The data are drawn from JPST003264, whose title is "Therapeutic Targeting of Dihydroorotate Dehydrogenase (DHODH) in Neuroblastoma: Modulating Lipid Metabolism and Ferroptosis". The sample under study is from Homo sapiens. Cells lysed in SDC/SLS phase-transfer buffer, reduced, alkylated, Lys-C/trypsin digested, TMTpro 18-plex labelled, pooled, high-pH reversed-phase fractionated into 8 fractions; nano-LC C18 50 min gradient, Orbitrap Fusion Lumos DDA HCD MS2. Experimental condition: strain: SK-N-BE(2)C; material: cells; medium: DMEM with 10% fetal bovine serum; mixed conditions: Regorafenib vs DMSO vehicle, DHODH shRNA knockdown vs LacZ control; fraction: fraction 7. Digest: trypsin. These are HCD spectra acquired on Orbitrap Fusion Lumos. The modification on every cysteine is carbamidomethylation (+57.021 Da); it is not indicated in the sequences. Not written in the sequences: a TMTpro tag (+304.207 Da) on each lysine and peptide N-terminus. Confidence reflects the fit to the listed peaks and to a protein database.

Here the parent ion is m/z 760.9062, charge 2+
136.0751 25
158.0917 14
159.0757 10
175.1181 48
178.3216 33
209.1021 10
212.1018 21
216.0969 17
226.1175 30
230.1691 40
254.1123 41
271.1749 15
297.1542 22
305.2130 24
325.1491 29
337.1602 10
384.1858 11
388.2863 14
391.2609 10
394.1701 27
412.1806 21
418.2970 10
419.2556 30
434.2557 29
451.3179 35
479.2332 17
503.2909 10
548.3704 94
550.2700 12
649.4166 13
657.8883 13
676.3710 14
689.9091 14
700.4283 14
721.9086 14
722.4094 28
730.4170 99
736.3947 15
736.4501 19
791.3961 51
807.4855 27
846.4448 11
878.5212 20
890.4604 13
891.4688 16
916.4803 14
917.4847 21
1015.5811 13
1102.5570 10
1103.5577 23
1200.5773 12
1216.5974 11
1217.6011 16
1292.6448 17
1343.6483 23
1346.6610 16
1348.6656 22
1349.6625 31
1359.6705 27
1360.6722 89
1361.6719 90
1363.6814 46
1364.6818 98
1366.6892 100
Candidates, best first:
#1 NWADVQSQLR | very high, 99%
Share of listed intensity explained: 20% | Observed mass: 1519.798 Da
Assignments: {"175.1181": "y1 +R", "503.2909": "y4 +SQL", "730.4170": "y6 +VQ", "916.4803": "y8 +AD", "1102.5570": "y9 +W", "419.2556": "b1 +N", "676.3710": "b3 +WA", "791.3961": "b4 +D", "890.4604": "b5 +V", "158.0917": "y1-NH3", "271.1749": "y2-NH3", "391.2609": "a1", "305.2130": "tag ion"}